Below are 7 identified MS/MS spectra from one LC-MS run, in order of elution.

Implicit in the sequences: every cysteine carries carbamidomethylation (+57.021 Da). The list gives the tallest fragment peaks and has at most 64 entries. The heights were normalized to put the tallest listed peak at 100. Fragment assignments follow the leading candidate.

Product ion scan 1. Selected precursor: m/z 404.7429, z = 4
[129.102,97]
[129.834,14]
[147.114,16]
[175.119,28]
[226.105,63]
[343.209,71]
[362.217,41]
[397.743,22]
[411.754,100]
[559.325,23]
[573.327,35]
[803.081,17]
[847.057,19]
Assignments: 175.12 = y1 +R | 343.21 = y3 +PA | 362.22 = b6++ | 411.75 = b7++ +V | 573.33 = b10++ +PPE
Top candidate: RIRAPEVPPEKPAR, good, 90%
PTMs: none

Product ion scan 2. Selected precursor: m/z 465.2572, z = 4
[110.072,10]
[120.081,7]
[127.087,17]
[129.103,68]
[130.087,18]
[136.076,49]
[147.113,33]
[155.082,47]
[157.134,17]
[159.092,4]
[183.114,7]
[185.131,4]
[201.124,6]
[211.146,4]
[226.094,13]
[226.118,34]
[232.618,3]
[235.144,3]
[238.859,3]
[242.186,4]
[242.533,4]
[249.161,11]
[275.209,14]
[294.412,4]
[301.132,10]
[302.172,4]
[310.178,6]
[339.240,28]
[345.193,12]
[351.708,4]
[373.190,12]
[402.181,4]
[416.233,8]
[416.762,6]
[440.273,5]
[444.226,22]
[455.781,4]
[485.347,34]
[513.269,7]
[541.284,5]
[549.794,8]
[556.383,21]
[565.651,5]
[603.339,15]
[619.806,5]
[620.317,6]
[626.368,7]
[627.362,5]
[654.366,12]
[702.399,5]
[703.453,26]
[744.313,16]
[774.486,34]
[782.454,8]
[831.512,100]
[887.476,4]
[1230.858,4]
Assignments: 147.11 = y1 +K | 440.27 = y3 +HR | 603.34 = y4 +Y | 302.17 = y4++ | 702.40 = y5 +V | 351.71 = y5++ | 565.65 = y14+++ | 301.13 = b2 +YH | 402.18 = b3 +T | 129.10 = y1-H2O | 130.09 = y1-NH3 | 110.07 = H immonium | 136.08 = Y immonium
Top candidate: YHTVKDALDIVYHRK, firm, 99%
PTMs: none

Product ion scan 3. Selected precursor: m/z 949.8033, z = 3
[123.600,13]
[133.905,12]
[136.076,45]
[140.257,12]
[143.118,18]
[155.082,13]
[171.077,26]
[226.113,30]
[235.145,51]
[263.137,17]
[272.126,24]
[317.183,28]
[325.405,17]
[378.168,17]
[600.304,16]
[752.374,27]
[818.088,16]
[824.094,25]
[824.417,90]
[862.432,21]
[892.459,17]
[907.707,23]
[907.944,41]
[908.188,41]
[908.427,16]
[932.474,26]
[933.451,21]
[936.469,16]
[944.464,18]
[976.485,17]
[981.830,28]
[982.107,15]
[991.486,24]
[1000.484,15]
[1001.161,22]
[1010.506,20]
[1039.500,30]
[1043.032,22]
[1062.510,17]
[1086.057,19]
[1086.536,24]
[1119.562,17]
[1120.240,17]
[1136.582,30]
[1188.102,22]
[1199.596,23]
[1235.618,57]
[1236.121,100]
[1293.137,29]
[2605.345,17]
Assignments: 991.49 = y8 | 1199.60 = y10 +HA | 600.30 = y10++ | 1086.06 = y18++ | 1136.58 = y19++ +T | 1235.62 = y21++ +PT | 1293.14 = y22++ +D | 862.43 = y22+++ | 263.14 = b2 +VY | 378.17 = b3 +D | 235.15 = a2 | 136.08 = Y immonium | 1236.12 = y21++ isotope
Top candidate: VYDPTTSTLNVRWDHAEGNPRQYK, good, 90%
PTMs: none

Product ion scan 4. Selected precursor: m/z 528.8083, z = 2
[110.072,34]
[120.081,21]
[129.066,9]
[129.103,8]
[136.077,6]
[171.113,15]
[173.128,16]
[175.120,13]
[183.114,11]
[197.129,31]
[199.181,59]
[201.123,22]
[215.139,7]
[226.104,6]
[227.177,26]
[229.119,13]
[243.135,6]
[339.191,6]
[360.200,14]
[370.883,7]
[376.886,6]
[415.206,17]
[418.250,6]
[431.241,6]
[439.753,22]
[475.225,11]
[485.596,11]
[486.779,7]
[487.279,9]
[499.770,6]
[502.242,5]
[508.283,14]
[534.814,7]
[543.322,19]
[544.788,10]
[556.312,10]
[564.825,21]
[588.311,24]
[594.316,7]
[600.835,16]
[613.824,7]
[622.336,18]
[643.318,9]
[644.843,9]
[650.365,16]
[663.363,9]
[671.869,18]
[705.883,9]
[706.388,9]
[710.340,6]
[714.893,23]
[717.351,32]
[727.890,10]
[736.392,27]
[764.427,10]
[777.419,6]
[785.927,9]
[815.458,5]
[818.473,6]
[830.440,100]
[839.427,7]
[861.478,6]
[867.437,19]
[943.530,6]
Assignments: 175.12 = y1 +R | 360.20 = y3 +NA | 475.23 = y4 +D | 588.31 = y5 +I | 717.35 = y6 +E | 830.44 = y7 +L | 943.53 = y8 +I | 227.18 = b2 +LI | 199.18 = a2
Top candidate: LILEIDNAR, firm, 99%
PTMs: none

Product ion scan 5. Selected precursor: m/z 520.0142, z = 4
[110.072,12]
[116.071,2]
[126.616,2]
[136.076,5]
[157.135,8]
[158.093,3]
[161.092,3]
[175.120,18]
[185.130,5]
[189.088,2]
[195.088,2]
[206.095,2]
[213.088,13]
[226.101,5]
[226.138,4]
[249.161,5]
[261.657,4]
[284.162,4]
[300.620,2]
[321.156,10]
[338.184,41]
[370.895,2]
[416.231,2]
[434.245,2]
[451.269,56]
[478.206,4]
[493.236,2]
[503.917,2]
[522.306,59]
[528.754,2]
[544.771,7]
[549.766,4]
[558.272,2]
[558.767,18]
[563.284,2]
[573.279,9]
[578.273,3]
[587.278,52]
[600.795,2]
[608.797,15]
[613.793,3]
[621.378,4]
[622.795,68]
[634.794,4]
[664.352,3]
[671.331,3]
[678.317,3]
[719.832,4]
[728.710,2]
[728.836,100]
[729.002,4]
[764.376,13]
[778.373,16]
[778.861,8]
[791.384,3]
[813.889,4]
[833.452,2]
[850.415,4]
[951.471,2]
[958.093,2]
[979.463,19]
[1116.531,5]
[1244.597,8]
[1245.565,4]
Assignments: 175.12 = y1 +R | 338.18 = y2 +Y | 451.27 = y3 +L | 226.14 = y3++ | 522.31 = y4 +A | 261.66 = y4++ | 621.38 = y5 +V | 833.45 = y7 +PD | 189.09 = b2 +TS | 664.35 = b6 | 850.42 = b7 +W | 979.46 = b8 +E | 1116.53 = b9 +H | 558.77 = b9++ | 587.28 = b10++ +G | 1244.60 = b11 +A | 622.80 = b11++ | 671.33 = b12++ +P | 728.84 = b13++ +D | 778.37 = b14++ +V | 813.89 = b15++ +A | 158.09 = y1-NH3 | 321.16 = y2-NH3 | 434.25 = y3-NH3 | 549.77 = b9-H2O++ | 578.27 = b10-H2O++ | 613.79 = b11-H2O++ | 719.83 = b13-H2O++ | 161.09 = a2 | 951.47 = a8 | 157.14 = int AL-CO | 185.13 = int AL | 195.09 = int HG | 213.09 = int PD | 110.07 = H immonium | 136.08 = Y immonium
Top candidate: TSFRATWEHGAPDVALYR, firm, 99%
PTMs: none

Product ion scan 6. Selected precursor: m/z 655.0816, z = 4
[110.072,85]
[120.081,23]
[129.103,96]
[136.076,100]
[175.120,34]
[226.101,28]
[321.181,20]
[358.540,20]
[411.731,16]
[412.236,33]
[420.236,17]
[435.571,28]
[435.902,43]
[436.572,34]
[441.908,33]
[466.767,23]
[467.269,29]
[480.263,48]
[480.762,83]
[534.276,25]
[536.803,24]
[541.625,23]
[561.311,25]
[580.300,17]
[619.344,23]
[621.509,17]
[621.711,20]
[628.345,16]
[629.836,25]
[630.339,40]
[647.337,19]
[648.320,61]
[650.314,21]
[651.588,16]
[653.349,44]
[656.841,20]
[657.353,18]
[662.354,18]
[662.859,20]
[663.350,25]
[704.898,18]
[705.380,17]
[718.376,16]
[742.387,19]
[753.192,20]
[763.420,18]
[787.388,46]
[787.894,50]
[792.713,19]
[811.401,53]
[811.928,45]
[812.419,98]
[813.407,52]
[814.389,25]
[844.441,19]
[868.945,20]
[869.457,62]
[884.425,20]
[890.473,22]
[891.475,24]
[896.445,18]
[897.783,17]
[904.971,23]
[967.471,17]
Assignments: 175.12 = y1 +R | 534.28 = y4 +DML | 648.32 = y5 +N | 628.35 = b5 | 411.73 = b7++ +PP | 480.26 = b8++ +H | 536.80 = b9++ +I | 653.35 = b11-NH3++ | 110.07 = H immonium | 136.08 = Y immonium
Top candidate: RRSEVPPHIYSIADNAYNDMLR, good, 90%
PTMs: none

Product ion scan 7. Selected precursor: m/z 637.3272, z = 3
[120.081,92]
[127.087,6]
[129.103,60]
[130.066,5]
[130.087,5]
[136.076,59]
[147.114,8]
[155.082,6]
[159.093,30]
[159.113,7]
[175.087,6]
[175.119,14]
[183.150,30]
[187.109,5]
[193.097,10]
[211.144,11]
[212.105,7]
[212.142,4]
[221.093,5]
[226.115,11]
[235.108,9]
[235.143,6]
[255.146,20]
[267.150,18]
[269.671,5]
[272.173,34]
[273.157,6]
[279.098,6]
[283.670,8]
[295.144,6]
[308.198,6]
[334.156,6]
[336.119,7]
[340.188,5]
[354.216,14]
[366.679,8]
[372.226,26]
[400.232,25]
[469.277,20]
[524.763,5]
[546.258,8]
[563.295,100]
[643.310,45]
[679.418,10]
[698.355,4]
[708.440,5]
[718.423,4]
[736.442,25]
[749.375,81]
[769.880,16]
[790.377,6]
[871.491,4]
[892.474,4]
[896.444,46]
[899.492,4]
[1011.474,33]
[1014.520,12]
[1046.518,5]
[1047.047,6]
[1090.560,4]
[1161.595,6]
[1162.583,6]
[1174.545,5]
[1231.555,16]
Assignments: 175.12 = y1 +R | 272.17 = y2 +P | 400.23 = y3 +Q | 563.30 = y4 +Y | 749.38 = y5 +W | 896.44 = y6 +F | 1011.47 = y7 +D | 1174.55 = y8 +Y | 1231.56 = y9 +G | 769.88 = y12++ +PPL | 273.16 = b3 +GSK | 372.23 = b4 +V | 469.28 = b5 +P | 235.14 = b5++ | 283.67 = b6++ +P | 679.42 = b7 +L | 736.44 = b8 +G | 899.49 = b9 +Y | 1014.52 = b10 +D | 1161.60 = b11 +F | 366.68 = y5-NH3++ | 255.15 = b3-H2O | 354.22 = b4-H2O | 718.42 = b8-H2O | 708.44 = a8 | 183.15 = int PL-CO | 193.10 = int GY-CO | 211.14 = int PL | 221.09 = int GY | 279.10 = int YD | 308.20 = int PPL | 334.16 = int FW | 336.12 = int GYD | 546.26 = int PLGYD | 643.31 = int PPLGYD | 120.08 = F immonium | 136.08 = Y immonium | 159.09 = W immonium
Top candidate: GSKVPPLGYDFWYQPR, firm, 99%
PTMs: none

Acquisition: Species listed for the study: Anolis carolinensis and Pogona vitticeps. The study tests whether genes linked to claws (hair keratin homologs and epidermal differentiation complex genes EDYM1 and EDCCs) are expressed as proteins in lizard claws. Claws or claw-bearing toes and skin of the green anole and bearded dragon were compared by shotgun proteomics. Digested with trypsin. Acquisition: HCD on Orbitrap Exploris 480.